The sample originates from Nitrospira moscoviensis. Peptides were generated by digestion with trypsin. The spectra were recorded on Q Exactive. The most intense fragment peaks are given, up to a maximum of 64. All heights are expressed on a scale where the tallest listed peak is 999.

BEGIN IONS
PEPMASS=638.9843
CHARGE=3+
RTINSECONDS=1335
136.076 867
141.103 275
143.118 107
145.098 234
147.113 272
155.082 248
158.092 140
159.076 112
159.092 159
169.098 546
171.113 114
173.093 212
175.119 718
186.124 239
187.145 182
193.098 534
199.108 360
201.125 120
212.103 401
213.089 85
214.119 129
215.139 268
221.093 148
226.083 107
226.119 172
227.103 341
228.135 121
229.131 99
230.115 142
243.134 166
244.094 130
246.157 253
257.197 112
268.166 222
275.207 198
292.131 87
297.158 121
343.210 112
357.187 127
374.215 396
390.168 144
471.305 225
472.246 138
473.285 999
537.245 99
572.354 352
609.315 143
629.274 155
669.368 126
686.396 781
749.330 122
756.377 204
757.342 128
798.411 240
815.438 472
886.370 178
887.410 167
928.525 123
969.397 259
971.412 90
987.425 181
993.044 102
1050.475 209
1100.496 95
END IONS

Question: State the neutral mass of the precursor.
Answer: Mass (neutral) 1913.931 Da, computed as (m/z − 1.00728) × 3.

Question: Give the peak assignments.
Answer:
- 136.08: imm(Y)
- 158.09: y(1)-NH3
- 175.12: y(1)
- 186.12: int(NV-CO)
- 187.15: int(TL-CO)
- 193.10: a(2)
- 214.12: int(NV)
- 215.14: int(TL)
- 221.09: b(2)
- 226.08: int(EN-H2O)
- 228.14: int(VQ)
- 229.13: y(2)-NH3
- 243.13: int(LE)
- 244.09: int(EN)
- 246.16: y(2)
- 292.13: b(3)
- 357.19: y(3)-NH3
- 374.22: y(3)
- 473.29: y(4)
- 572.35: y(5)
- 629.27: b(6)
- 669.37: y(6)-NH3
- 686.40: y(6)
- 798.41: y(7)-NH3
- 815.44: y(7)
- 886.37: b(8)
- 928.53: y(8)
- 987.43: b(9)
- 1100.50: b(10)

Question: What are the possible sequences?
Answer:
* GYAAHEQETLENVVQAR | high

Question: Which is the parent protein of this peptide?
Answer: LemA family protein (NITMOv2_4640, A0A0K2GJ93), residues 62 to 78.

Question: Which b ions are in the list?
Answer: b2, b3, b6, b8, b9 and b10.

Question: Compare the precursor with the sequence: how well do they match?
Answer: Computed m/z 638.9817, giving +4.1 ppm error.

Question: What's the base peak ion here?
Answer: The peak at m/z 473.285 is the ion y(4), which here means the last 4 residues (VQAR), charge 1+.